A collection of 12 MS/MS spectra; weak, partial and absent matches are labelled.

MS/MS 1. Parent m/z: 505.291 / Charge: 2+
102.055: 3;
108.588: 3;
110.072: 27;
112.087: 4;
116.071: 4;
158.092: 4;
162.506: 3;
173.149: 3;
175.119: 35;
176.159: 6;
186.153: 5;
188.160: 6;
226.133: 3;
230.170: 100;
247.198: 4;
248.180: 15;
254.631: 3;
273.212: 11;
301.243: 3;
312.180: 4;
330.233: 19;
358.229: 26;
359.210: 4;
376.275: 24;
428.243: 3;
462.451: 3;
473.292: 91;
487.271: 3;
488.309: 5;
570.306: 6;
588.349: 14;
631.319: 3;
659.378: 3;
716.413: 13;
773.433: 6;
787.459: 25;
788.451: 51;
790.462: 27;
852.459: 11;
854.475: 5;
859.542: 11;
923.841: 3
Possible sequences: no reliable match

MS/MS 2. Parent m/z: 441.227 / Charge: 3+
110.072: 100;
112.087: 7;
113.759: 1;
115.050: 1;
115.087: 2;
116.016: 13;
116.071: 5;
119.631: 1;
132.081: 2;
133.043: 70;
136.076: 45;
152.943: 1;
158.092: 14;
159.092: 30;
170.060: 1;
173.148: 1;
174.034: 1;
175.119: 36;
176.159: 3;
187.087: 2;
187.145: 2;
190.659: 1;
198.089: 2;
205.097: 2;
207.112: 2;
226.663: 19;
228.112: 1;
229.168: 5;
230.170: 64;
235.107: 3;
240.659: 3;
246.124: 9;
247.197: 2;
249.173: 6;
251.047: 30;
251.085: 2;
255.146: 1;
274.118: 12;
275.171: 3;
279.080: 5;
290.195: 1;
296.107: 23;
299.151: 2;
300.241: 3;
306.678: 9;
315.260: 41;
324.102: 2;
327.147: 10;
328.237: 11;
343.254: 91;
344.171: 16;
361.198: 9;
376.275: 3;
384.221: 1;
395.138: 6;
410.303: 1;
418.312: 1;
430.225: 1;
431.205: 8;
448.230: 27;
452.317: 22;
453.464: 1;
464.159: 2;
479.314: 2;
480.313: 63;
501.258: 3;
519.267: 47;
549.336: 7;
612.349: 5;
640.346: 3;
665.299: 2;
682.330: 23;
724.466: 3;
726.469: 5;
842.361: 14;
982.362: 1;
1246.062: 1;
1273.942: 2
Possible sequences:
1) [TMT6plex]-LHC[Carbamidomethyl]YASWR	almost certain
Modifications: a TMT 6/10/11-plex tag on the N-terminus and carbamidomethylation on C3 | Elemental formula: C57[13C]4H89N16[15N]O14S | Source protein: Activin receptor type-2B (ACVR2B, Q13705) | Taxon: Homo sapiens
Fragment matches:
mz,ion
110.07,imm H
112.09,imm R-NH3
133.04,imm C(cam)
136.08,imm Y
158.09,y1-NH3
159.09,imm W
175.12,y1
207.11,int(YA-CO)
230.17,cleaved tag
235.11,int(YA)
240.66,b2²⁺
246.12,int(SW-CO)
274.12,int(SW)
296.11,int(C[Carbamidomethyl]Y-CO)
315.26,a1
324.10,int(C[Carbamidomethyl]Y)
327.15,y7³⁺
343.25,b1
344.17,y2-NH3
361.20,y2
395.14,int(C[Carbamidomethyl]YA)
431.21,y3-NH3
448.23,y3
452.32,a2
480.31,b2
501.26,y4-H2O
519.27,y4
612.35,a3
640.35,b3
665.30,y5-NH3
682.33,y5
842.36,y6

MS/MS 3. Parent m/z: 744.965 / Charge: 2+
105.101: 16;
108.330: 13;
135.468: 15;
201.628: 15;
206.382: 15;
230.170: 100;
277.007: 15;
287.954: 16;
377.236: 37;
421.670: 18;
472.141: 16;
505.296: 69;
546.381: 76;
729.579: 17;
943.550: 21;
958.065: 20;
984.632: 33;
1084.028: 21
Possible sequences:
1) [TMT6plex]-FQPLLDGLK[TMT6plex]	less likely
Fragment matches:
mz,ion
230.17,cleaved tag
377.24,b1
505.30,b2
546.38,y3
943.55,b6
984.63,y7

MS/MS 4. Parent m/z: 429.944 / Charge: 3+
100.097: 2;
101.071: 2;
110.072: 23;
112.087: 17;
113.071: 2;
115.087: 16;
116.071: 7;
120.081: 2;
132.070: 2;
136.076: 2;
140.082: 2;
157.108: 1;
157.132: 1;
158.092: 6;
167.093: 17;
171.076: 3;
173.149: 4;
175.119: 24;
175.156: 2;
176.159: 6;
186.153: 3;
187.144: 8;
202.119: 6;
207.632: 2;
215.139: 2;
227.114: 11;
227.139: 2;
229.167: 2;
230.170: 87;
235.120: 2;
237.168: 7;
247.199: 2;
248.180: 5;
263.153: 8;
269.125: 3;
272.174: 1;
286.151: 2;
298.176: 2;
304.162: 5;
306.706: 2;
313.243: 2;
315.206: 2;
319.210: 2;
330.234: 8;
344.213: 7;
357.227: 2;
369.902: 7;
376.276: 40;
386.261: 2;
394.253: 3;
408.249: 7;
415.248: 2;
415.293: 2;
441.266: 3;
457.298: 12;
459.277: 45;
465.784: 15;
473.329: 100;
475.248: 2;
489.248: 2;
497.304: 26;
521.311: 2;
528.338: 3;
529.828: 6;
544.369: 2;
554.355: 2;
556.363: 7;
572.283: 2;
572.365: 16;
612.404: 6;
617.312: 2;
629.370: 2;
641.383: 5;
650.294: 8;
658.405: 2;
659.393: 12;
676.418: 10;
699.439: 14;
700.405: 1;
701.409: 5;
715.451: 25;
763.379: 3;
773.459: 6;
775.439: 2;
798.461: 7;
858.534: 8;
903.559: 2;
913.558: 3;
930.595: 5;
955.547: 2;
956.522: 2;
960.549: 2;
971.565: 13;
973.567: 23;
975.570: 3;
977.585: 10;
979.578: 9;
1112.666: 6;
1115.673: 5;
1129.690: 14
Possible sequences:
1) [TMT6plex]-QTISRPK[TMT6plex]	highly likely
Modifications: a TMT 6/10/11-plex tag on the N-terminus and a TMT 6/10/11-plex tag on K7 | Elemental formula: C51[13C]8H104N14[15N]2O15
Fragment matches:
mz,ion
101.07,imm Q
112.09,imm R-NH3
230.17,cleaved tag
237.17,y2²⁺
306.71,y3-NH3²⁺
330.23,a1
357.23,int(ISR)
376.28,y1
408.25,b5²⁺
441.27,b2-H2O
459.28,b2
473.33,y2
544.37,a3
554.36,b3-H2O
572.37,b3
612.40,y3-NH3
641.38,b4-H2O
659.39,b4
699.44,y4-NH3
798.46,b5-NH3
930.60,y6

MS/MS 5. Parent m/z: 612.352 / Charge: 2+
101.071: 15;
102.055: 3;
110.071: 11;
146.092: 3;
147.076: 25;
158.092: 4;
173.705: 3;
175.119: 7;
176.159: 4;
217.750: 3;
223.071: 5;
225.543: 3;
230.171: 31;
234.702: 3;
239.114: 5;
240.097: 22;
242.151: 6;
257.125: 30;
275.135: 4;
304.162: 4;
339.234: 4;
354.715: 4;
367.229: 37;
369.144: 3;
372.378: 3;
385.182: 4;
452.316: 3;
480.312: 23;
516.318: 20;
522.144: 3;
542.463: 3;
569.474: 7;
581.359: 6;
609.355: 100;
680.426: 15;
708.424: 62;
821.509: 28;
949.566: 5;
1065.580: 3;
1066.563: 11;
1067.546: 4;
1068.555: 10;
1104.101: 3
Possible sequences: not identified

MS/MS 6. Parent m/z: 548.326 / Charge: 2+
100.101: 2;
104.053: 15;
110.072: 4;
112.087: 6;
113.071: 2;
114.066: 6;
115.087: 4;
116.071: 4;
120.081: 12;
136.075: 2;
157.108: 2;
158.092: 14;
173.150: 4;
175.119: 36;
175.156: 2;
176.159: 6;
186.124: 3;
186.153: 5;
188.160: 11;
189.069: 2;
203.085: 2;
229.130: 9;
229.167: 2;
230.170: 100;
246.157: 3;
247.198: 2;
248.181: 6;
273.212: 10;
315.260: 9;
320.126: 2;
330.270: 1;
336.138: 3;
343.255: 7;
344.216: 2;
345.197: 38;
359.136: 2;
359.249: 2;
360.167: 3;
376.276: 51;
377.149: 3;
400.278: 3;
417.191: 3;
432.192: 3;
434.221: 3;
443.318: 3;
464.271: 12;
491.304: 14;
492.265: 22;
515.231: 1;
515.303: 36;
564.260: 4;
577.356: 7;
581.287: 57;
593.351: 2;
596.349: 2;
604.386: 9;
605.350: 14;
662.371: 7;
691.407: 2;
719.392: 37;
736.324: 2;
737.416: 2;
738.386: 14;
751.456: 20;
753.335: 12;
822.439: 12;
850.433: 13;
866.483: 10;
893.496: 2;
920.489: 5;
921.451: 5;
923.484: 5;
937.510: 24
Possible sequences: no peptide assigned

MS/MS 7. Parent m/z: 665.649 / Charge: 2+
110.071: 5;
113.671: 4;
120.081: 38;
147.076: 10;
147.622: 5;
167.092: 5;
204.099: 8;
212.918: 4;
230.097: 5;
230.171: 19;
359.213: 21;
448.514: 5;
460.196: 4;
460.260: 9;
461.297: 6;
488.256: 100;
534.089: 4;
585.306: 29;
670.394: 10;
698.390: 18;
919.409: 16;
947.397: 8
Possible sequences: unassigned

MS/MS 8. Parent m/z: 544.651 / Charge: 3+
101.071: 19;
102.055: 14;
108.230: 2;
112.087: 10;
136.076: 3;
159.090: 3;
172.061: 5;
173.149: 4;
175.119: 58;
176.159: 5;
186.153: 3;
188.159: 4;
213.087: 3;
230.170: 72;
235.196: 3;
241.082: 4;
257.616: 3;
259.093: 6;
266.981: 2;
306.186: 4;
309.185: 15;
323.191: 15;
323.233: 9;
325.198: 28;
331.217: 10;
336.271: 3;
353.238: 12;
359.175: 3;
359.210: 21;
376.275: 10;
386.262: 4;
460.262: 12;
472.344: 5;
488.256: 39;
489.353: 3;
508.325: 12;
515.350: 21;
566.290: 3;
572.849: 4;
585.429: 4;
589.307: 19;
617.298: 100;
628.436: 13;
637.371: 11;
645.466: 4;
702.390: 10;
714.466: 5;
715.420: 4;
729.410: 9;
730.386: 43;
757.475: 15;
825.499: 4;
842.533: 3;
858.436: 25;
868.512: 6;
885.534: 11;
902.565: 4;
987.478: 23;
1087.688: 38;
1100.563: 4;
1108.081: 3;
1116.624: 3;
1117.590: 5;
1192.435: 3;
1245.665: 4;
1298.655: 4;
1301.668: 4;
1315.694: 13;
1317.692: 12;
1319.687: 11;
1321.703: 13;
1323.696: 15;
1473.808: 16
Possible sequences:
1) [TMT6plex]-EEEIQELK[TMT6plex]R	almost certain
Modifications: a TMT 6/10/11-plex tag on the N-terminus and a TMT 6/10/11-plex tag on K8 | Elemental formula: C65[13C]8H124N16[15N]2O23 | Source protein: cGMP-dependent protein kinase 1 (PRKG1, Q13976) | Taxon: Homo sapiens
Fragment matches:
mz,ion
101.07,imm Q
102.06,imm E
112.09,imm R-NH3
175.12,y1
230.17,cleaved tag
241.08,int(EE-H2O)
259.09,int(EE)
323.23,y3²⁺
331.22,a1
359.21,b1
460.26,a2
488.26,b2
508.33,y6²⁺
515.35,y2-NH3
572.85,y7²⁺
589.31,a3
617.30,b3
628.44,y3-NH3
637.37,y8²⁺
645.47,y3
702.39,a4
729.41,b8²⁺
730.39,b4
757.48,y4-NH3
858.44,b5
885.53,y5-NH3
902.57,y5
987.48,b6
1100.56,b7

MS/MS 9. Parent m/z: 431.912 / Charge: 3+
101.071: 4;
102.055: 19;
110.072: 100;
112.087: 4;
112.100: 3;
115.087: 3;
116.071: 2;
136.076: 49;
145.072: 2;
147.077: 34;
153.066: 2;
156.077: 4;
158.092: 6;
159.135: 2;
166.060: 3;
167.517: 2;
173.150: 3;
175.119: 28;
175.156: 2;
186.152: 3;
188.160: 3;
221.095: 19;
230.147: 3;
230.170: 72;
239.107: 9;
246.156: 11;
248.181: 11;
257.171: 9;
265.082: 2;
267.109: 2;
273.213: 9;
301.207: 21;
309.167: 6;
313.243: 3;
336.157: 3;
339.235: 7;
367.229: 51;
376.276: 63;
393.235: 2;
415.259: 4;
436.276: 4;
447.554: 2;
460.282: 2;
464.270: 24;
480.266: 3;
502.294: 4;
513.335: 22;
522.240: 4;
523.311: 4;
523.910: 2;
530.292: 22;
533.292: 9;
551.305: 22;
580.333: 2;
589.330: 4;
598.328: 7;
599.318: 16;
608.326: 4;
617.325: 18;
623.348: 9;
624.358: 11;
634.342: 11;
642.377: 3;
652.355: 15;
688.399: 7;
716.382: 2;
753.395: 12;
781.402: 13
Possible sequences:
1) [TMT6plex]-AYSTEHK[TMT6plex]	highly likely
Modifications: a TMT 6/10/11-plex tag on the N-terminus and a TMT 6/10/11-plex tag on K7 | Elemental formula: C52[13C]8H94N12[15N]2O17 | Source protein: Mitogen-activated protein kinase kinase kinase 12 (MAP3K12, Q12852) | Taxon: Homo sapiens
Fragment matches:
mz,ion
102.06,imm E
110.07,imm H
136.08,imm Y
230.17,cleaved tag
257.17,y2²⁺
267.11,int(EH)
273.21,a1
301.21,b1
376.28,y1
436.28,a2
464.27,b2
513.34,y2
523.31,a3
533.29,b3-H2O
551.31,b3
624.36,a4
634.34,b4-H2O
642.38,y3
652.36,b4

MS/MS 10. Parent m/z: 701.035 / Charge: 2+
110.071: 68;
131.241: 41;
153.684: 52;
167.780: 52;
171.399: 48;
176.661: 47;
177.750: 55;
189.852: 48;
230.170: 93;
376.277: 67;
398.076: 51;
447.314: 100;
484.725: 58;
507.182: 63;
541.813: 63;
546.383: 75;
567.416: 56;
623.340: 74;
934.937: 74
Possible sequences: unassigned

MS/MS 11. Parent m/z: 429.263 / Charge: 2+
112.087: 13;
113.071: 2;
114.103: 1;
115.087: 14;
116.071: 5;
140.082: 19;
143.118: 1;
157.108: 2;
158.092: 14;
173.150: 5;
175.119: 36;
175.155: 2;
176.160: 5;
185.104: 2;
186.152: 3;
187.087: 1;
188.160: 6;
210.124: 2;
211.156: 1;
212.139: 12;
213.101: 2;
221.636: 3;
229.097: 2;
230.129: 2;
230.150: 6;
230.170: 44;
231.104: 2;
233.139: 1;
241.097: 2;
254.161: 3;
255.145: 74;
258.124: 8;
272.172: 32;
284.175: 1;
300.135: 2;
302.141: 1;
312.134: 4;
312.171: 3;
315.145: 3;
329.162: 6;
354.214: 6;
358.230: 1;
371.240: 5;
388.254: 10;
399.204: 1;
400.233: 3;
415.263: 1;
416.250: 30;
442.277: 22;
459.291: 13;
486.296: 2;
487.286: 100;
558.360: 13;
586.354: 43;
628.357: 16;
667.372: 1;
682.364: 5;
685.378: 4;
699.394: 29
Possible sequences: unassigned

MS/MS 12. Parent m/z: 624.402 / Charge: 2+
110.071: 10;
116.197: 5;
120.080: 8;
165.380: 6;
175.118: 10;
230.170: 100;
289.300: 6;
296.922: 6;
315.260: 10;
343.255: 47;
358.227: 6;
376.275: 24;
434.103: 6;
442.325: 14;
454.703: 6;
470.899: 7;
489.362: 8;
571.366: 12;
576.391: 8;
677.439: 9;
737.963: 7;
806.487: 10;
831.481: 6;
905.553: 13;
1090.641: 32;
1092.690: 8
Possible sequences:
1) [TMT6plex]-LVETSLK[TMT6plex]	highly likely
Modifications: a TMT 6/10/11-plex tag on the N-terminus and a TMT 6/10/11-plex tag on K7 | Elemental formula: C51[13C]8H104N10[15N]2O16
Fragment matches:
mz,ion
230.17,cleaved tag
315.26,a1
343.26,b1
376.28,y1
442.33,b2
489.36,y2
571.37,b3
576.39,y3
677.44,y4
806.49,y5
905.55,y6

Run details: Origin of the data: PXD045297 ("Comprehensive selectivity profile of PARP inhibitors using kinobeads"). Species sampled: Homo sapiens. Kinobeads competition pull-down with PARP inhibitors (olaparib, talazoparib, niraparib) in a lysate mix of human cell lines and placenta, in a 9-point dose-response with TMT quantification. The aim is to find kinase off-targets of each inhibitor. Digestion protease: trypsin.